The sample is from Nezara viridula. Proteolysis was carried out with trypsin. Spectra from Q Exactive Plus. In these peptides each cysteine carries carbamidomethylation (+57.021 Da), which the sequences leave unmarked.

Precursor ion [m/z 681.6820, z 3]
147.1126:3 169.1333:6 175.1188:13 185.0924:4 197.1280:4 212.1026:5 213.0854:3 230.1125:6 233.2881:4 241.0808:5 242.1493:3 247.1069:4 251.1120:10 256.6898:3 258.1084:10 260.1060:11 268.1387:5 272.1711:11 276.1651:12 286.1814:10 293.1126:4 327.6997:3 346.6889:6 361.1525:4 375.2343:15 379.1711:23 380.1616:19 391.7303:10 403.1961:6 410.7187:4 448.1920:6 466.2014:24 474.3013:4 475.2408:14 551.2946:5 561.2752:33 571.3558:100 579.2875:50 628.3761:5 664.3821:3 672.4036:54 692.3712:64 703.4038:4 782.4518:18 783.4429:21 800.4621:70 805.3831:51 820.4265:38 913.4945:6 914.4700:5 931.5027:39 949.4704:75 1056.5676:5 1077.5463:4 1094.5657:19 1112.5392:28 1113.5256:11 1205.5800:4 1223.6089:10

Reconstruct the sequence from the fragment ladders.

Charge 3+ and m/z 681.6820 put the neutral mass of the precursor at 2042.024 Da.

We read the y series from the C-terminus, starting from water plus a proton (19.018):
y1 175.1188: +156.1010 = R
y2 276.1651: +101.0463 = T
y3 375.2343: +99.0692 = V
y4 474.3013: +99.0670 = V
y5 571.3558: +97.0545 = P
y6 672.4036: +101.0478 = T
y7 800.4621: +128.0585 = Q
y8 931.5027: +131.0406 = M
y9 1094.5657: +163.0630 = Y
y10 1223.6089: +129.0432 = E
Interval from the last y ion to the full peptide (MH+): 819.42 = an unread stretch

b series, read from the N-terminus, beginning at a proton (1.007):
b2 251.1120: +250.1047 = a gap that could be S + Y
b3 379.1711: +128.0591 = Q
b4 466.2014: +87.0303 = S
b5 579.2875: +113.0861 = L/I
b6 692.3712: +113.0837 = L/I
b7 820.4265: +128.0553 = Q
b8 949.4704: +129.0439 = E
b9 1112.5392: +163.0688 = Y

Partial sequence: [250.1047]QSLLQEYMQTPVVTR. Mass does not tell L from I, so L stands for either.

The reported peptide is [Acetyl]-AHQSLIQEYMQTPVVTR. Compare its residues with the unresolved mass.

250.1047 Da is [Acetyl]-AH, whose residues add up to 250.107.
The peptide's calculated mass is 2042.026 Da.

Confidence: 0.99
Peak identities: 169.1333 (internal PV-CO), 175.1188 (y1), 197.1280 (internal PV), 212.1026 (internal QT-H2O), 230.1125 (internal QT), 242.1493 (internal IQ), 251.1120 (b2), 258.1084 (internal QE), 260.1060 (internal MQ), 276.1651 (y2), 286.1814 (y5^2+), 293.1126 (internal EY), 327.6997 (y6-H2O^2+), 346.6889 (b6^2+), 361.1525 (internal MQT), 375.2343 (y3), 379.1711 (b3), 391.7303 (y7-H2O^2+), 410.7187 (b7^2+), 448.1920 (b4-H2O), 466.2014 (b4), 474.3013 (y4), 475.2408 (b8^2+), 551.2946 (a5), 561.2752 (b5-H2O), 571.3558 (y5), 579.2875 (b5), 672.4036 (y6), 692.3712 (b6), 782.4518 (y7-H2O), 800.4621 (y7), 820.4265 (b7), 913.4945 (y8-H2O), 914.4700 (y8-NH3), 931.5027 (y8), 949.4704 (b8), 1077.5463 (y9-NH3), 1094.5657 (y9), 1112.5392 (b9), 1223.6089 (y10)